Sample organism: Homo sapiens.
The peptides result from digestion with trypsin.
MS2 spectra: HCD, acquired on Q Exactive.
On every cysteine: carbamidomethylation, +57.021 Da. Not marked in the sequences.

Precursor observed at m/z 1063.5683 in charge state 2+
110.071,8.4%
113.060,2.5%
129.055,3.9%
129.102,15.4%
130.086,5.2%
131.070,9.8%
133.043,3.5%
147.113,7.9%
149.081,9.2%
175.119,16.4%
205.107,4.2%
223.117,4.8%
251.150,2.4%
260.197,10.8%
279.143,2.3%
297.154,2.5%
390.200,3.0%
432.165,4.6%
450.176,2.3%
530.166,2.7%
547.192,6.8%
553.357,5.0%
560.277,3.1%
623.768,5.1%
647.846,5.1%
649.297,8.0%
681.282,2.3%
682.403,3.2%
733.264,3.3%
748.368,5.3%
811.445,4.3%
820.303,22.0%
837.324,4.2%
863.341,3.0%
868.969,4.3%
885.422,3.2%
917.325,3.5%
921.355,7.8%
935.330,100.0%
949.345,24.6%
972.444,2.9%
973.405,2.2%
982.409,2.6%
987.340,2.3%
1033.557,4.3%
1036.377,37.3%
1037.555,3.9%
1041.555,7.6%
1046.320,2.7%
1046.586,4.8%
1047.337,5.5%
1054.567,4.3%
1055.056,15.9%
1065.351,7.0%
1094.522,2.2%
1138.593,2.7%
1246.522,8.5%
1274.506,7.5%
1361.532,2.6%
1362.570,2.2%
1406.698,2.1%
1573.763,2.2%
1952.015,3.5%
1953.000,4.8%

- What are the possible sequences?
  LFELTVERTPEEEKLHR [near certain, 99%]

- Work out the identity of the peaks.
  110.071 immonium H, 175.119 y1, 390.200 b3, 553.357 y4, 647.846 y10++, 682.403 y5, 811.445 y6, 868.969 y14++, 1037.555 y8, 1054.567 parent-H2O++, 1055.056 parent-NH3++, 1138.593 y9, 1406.698 y11-NH3, 1573.763 b13, 1952.015 b16